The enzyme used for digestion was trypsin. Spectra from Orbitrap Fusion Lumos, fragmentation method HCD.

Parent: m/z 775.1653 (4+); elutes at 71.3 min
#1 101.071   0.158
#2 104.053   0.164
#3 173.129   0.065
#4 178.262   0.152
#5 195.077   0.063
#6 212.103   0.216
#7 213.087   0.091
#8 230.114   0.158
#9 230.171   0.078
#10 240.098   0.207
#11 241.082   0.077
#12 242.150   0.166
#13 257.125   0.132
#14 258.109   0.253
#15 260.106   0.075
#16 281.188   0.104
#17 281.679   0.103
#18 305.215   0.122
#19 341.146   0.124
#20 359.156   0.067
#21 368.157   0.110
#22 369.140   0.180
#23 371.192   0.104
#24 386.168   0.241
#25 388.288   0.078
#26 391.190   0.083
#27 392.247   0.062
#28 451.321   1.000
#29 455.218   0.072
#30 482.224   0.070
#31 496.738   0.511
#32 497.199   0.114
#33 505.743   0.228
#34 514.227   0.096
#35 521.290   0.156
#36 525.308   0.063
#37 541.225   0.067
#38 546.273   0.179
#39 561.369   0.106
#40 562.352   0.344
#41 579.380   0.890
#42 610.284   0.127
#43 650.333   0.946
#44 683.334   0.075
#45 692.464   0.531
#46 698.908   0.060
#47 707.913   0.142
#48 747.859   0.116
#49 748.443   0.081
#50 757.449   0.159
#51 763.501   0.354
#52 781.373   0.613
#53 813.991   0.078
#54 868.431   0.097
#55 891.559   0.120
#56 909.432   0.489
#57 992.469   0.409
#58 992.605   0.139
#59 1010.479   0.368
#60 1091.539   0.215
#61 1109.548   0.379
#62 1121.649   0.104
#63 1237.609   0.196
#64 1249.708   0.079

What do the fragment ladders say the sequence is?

From precursor m/z 775.1653 and charge 4+, the neutral mass comes to 3096.632 Da.

Stepping through the y ions from the C-terminus, beginning from water plus a proton (19.018):
y1 451.321: +432.303 = K(+304.21)
y2 579.380: +128.059 = Q
y3 692.464: +113.084 = L/I
y4 763.501: +71.037 = A
y5 891.559: +128.058 = Q
y6 992.605: +101.046 = T
y7 1121.649: +129.044 = E
y8 1249.708: +128.059 = Q
Last y ion to MH+: 1847.93 = a stretch of undetermined residues

b ladder from the N-terminus, baseline proton = 1.007:
b1 392.247: +391.240 = S with the terminal +304.21
b2 521.290: +129.043 = E
b3 650.333: +129.043 = E
b4 781.373: +131.040 = M
b5 909.432: +128.059 = Q
b6 1010.479: +101.047 = T
b7 1109.548: +99.069 = V
b8 1237.609: +128.061 = Q

Joining the ladders at b 1237.609 and y 1249.708: 611.33 = a stretch of undetermined residues

Together the steps give [TMTpro]-SEEMQTVQ[611.33 Da]QETQALQK[TMTpro], with each open stretch written as its mass. Each L may be isoleucine.

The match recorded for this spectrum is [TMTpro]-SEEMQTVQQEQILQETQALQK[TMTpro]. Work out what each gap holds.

611.33 Da is QEQIL, whose residues add up to 611.328.
Whole peptide: calculated 3096.626 Da, measured 3096.632.

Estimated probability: 99%
Matched peaks: 451.32 = y1, 650.33 = b3, 579.38 = y2, 781.37 = b4, 692.46 = y3, 909.43 = b5, 992.47 = b6-H2O, 1109.55 = b7, 1010.48 = b6, 763.50 = y4, 562.35 = y2-NH3, 258.11 = internal QE, 386.17 = internal QQE, 212.10 = internal QT-H2O, 1091.54 = b7-H2O, 240.10 = internal QE-H2O, 1237.61 = b8, 242.15 = internal QI, 104.05 = imm(M), 230.11 = internal QT, 101.07 = imm(Q), 521.29 = b2, 992.61 = y6, 257.13 = internal QQ, 341.15 = internal QET-H2O, 305.22 = whole tag, 891.56 = y5, 368.16 = internal QQE-H2O, 561.37 = y2-H2O, 1121.65 = y7, 371.19 = internal EQI, 281.68 = y2-NH3++, 514.23 = internal QQEQ, 1249.71 = y8, 260.11 = internal MQ, 359.16 = internal QET, 392.25 = b1